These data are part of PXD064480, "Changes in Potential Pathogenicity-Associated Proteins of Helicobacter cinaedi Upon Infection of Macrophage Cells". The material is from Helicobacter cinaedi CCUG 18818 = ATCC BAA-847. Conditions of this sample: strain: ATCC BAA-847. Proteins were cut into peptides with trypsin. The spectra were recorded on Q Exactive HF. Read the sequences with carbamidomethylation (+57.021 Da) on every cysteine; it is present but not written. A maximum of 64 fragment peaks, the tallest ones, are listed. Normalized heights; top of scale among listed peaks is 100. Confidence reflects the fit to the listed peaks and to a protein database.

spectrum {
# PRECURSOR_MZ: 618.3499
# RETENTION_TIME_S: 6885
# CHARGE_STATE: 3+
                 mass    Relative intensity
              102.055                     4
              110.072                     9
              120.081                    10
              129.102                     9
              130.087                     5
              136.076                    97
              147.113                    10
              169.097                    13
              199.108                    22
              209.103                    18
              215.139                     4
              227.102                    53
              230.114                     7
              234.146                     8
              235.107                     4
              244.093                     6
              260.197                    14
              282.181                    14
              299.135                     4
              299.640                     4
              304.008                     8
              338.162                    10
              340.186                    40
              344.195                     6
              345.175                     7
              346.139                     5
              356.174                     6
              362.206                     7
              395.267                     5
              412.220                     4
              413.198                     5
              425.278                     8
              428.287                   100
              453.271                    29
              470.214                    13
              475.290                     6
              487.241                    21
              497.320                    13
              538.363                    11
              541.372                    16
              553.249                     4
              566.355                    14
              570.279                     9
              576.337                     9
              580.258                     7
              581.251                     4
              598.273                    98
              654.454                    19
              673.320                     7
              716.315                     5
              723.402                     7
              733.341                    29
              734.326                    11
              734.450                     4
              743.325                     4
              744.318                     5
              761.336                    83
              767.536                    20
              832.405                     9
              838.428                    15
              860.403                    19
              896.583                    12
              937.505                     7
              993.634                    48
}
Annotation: 102.055 -> immonium E | 110.072 -> immonium H | 120.081 -> immonium F | 129.102 -> y1-H2O | 130.087 -> y1-NH3 | 136.076 -> immonium Y | 147.113 -> y1 | 169.097 -> int PA | 199.108 -> int PE-CO | 209.103 -> b2 | 227.102 -> int PE | 260.197 -> y2 | 282.181 -> int LPA | 299.640 -> b6++ | 338.162 -> b3-H2O | 340.186 -> int PEI | 356.174 -> b3 | 395.267 -> int LLPA | 428.287 -> y4 | 453.271 -> int PEIL | 470.214 -> b5 | 497.320 -> y9++ | 541.372 -> y5 | 566.355 -> int PEILL | 570.279 -> a6 | 580.258 -> b6-H2O | 581.251 -> b6-NH3 | 598.273 -> b6 | 654.454 -> y6 | 733.341 -> a7 | 743.325 -> b7-H2O | 761.336 -> b7 | 767.536 -> y7 | 832.405 -> a8 | 860.403 -> b8 | 896.583 -> y8 | 993.634 -> y9
Call: HAFGGQYVPEILLPALK (prob. 99%)
Modified residues: none | Elemental formula: C89H137N21O22 | Matched intensity: 82% | Backbone bonds with an ion: 13 of 16 | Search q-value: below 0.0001 | Protein match: Tryptophan synthase beta chain (trpB, A0ABN0BAS4) | Protein's organism: Helicobacter cinaedi | Neutral mass: 1852.028 Da | Stretches of unproven order: H1-A2, P14-A15